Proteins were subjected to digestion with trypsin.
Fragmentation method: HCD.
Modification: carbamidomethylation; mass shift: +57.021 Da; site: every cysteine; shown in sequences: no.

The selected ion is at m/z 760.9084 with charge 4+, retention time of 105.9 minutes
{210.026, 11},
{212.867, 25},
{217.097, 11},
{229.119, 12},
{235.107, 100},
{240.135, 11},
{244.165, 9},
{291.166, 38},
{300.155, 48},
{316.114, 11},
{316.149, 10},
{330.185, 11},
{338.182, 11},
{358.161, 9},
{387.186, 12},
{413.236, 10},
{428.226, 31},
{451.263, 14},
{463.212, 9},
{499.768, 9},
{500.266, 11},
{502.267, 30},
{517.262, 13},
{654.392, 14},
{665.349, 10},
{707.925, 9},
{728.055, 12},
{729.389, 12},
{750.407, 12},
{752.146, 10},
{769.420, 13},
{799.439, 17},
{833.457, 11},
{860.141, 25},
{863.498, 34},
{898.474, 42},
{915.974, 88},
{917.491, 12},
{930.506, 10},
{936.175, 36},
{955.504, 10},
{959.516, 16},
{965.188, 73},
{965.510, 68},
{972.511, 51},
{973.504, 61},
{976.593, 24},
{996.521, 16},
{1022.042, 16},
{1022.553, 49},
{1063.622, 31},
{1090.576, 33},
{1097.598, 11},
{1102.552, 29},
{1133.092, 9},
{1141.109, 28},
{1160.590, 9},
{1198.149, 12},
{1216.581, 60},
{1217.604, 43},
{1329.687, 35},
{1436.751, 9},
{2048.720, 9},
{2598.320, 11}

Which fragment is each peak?
217.097 (b2-H2O), 229.119 (internal LD), 235.107 (b2), 291.166 (y3), 300.155 (internal LDA), 316.149 (internal SLD), 330.185 (b3-H2O), 338.182 (internal THV), 387.186 (internal SLDA), 413.236 (internal LDAL), 428.226 (y4), 451.263 (internal ITHV), 463.212 (b4), 499.768 (b9++), 500.266 (b9++ 13C), 502.267 (internal PFEK), 654.392 (y6), 665.349 (y12++), 729.389 (y13++), 769.420 (y7), 860.141 (y23+++), 898.474 (y24+++), 915.974 (y16++), 917.491 (b24+++), 936.175 (y25+++), 955.504 (y9-H2O), 965.188 (y26+++), 965.510 (b26+++), 972.511 (y17++), 973.504 (y9), 1022.042 (y18++), 1090.576 (y19++), 1097.598 (b10), 1102.552 (y10), 1141.109 (y20++), 1216.581 (y11), 1329.687 (y12)

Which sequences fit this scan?
FSLDALITHVLPFEKINEGFDLLHSGK (99%)

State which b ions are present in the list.
b2, b4, b9, b10, b24 and b26.

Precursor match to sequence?
Error in ppm: -0.8 (calculated m/z 760.9090).

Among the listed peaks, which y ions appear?
y3, y4, y6, y7, y9, y10, y11, y12, y13, y16, y17, y18, y19, y20, y23, y24, y25 and y26.

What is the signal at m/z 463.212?
m/z 463.212 is identified as b4, representing the first 4 residues (FSLD), charge 1+.